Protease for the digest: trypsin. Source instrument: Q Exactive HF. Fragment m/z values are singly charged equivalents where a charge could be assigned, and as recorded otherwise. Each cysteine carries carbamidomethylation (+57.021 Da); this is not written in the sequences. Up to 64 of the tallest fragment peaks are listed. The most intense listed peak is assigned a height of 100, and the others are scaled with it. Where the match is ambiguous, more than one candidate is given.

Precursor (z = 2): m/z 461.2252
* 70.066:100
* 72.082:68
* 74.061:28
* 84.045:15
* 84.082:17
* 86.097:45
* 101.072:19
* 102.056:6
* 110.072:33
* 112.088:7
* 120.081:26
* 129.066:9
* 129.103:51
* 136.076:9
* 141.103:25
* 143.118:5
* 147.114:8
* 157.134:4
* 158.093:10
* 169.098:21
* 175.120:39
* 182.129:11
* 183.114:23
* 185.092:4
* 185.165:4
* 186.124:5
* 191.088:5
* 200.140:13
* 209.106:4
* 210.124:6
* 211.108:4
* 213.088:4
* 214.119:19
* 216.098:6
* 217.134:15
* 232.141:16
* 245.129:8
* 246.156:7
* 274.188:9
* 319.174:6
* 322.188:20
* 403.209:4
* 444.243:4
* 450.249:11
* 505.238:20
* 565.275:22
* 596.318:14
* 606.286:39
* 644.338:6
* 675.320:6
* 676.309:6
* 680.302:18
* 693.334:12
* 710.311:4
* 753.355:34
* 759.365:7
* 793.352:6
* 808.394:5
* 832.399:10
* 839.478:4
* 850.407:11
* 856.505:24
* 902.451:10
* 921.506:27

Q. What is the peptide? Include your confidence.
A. APFTGESGR
Conf.: 0.99
Not ruled out: -

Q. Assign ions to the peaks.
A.
P immonium 70.07
T immonium 74.06
E-H2O immonium 84.05
E immonium 102.06
R-NH3 immonium 112.09
F immonium 120.08
a2 141.10
y1-NH3 158.09
b2 169.10
y1 175.12
y4-NH3++ 216.10
y2 232.14
y3 319.17
y5 505.24
y6 606.29
y7 753.36
y8-H2O 832.40
y8 850.41

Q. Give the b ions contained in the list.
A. b2.